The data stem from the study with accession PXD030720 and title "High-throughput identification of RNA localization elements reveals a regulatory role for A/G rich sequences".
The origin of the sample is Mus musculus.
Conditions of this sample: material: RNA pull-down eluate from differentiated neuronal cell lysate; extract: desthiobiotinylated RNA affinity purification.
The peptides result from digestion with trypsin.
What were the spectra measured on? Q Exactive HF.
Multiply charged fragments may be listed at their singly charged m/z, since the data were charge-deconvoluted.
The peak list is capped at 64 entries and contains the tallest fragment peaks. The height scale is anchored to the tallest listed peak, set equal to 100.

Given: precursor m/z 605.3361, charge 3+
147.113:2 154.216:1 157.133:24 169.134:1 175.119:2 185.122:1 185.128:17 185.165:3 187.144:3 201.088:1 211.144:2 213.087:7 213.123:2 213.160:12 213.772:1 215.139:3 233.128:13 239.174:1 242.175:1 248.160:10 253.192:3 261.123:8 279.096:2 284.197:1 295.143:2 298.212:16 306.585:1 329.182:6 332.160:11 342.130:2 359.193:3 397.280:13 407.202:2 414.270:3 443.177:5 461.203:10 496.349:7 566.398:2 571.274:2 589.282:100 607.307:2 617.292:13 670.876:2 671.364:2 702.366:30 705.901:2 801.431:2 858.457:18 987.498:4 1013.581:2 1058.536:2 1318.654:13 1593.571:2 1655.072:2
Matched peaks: 147.113 [y1 +K], 248.160 [y2 +T], 589.282 [y5 +PDE], 295.143 [y5^2], 702.366 [y6 +I], 801.431 [y7 +V], 858.457 [y8 +G], 987.498 [y9 +E], 1058.536 [y10 +A], 1318.654 [y12 +PY], 185.128 [b2 +AL], 298.212 [b3 +I], 397.280 [b4 +V], 496.349 [b5 +V], 359.193 [y3-H2O], 571.274 [y5-H2O], 157.133 [a2], 185.165 [int(IV-CO)], 201.088 [int(AE)], 211.144 [int(IP)], 213.087 [int(PD)], 213.160 [int(IV)], 233.128 [int(PY-CO)], 261.123 [int(PY)], 332.160 [int(PYA)], 342.130 [int(PDE)], 443.177 [int(PDET)], 461.203 [int(PYAE)], 617.292 [int(PYAEGV)]
Top candidate: ALIVVPYAEGVIPDETK
Estimated probability: 99%
Chemical formula: C84H136N18O26 | Intensity explained: 87% | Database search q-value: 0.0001 | Protein: Serine and arginine-rich splicing factor 11 (Srsf11, E9Q6E5) | Position in protein: 132-148